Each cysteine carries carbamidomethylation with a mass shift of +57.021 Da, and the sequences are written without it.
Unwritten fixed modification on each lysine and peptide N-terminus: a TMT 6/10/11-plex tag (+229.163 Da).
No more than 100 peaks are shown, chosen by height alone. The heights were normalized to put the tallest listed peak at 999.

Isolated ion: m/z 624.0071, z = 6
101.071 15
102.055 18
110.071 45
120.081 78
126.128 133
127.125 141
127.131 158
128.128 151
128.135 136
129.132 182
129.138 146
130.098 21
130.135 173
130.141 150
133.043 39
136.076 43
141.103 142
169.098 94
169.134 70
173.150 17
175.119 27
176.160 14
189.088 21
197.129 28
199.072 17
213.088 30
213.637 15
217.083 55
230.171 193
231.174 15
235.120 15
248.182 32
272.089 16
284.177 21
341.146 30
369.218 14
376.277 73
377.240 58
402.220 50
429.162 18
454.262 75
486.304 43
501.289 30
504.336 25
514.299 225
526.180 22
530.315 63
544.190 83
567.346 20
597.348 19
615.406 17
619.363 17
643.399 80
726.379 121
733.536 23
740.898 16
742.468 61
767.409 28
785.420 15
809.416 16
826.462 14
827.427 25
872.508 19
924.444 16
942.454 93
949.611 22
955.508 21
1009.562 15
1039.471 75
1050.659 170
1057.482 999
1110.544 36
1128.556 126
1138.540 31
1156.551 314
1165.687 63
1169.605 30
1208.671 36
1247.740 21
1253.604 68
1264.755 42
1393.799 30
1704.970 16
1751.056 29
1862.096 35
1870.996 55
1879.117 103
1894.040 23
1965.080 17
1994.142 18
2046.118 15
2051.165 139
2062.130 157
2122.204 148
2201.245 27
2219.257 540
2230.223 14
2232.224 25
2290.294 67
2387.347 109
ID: FHPDTDDVPVPAPAGDQKEVDTSEKK
Probability correct: 0.99
Modified residues: only the fixed ones | Elemental formula: C154[13C]16H268N36[15N]4O53 | Intensity explained: 83% | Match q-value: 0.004 | Source protein: Nucleobindin-1 (NUCB1, Q02818) | Taxon: Homo sapiens | Measured neutral mass: 3737.999 Da
Fragment ions: b7 1057.482, y14 2219.257, b8 1156.551, b2 514.299, intact tag 230.171, reporter 129.132, reporter 130.135, y5 1050.659, reporter 127.131, reporter 128.128, reporter 130.141, y13 2122.204, reporter 129.138, int. PA-CO 141.103, reporter 127.125, y12 2051.165, reporter 128.135, reporter 126.128, a8 1128.556, b4 726.379, y16 2387.347, y10 1879.117, int. PA 169.098, b6 942.454, int. PDTDD 544.190, immonium F 120.081, b7-H2O 1039.471, y1 376.277, int. VP-CO 169.134, b9 1253.604, y15 2290.294, y6 1165.687, b1 377.240, int. DT 217.083, immonium H 110.071, a2 486.304, y7 1264.755, y10-NH3 1862.096, b8-H2O 1138.540, int. PAGD 341.146, int. PD 213.088, y8 1393.799, y9 1751.056, int. VP 197.129, y14-H2O 2201.245, b5 827.427, y2 733.536, y4 949.611, y7-NH3 1247.740, int. TS 189.088, int. PDTD 429.162, immonium E 102.055, y11 1994.142, int. DT-H2O 199.072, b6-H2O 924.444, b13++ 809.416, int. HP 235.120, immonium Q 101.071, intact tag M+1 231.174, int. PAGDQK 826.462

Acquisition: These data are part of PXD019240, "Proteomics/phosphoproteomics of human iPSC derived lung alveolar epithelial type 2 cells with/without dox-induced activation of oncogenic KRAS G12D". Sample organism: Homo sapiens. Conditions of this sample: strain: iPSC line with NKX2-1 GFP and SFTPC tdTomato reporters; material: iPSC-derived alveolar epithelial type 2 cells; genotype: doxycycline-inducible KRAS G12D in AAVS1; extract: whole proteome; tmt mix: doxycycline vs vehicle. The digesting enzyme was trypsin. Spectrometer: Q Exactive HF-X. Peaks come from MaxQuant's processed lists, in which most multiply charged fragments are given as 1+.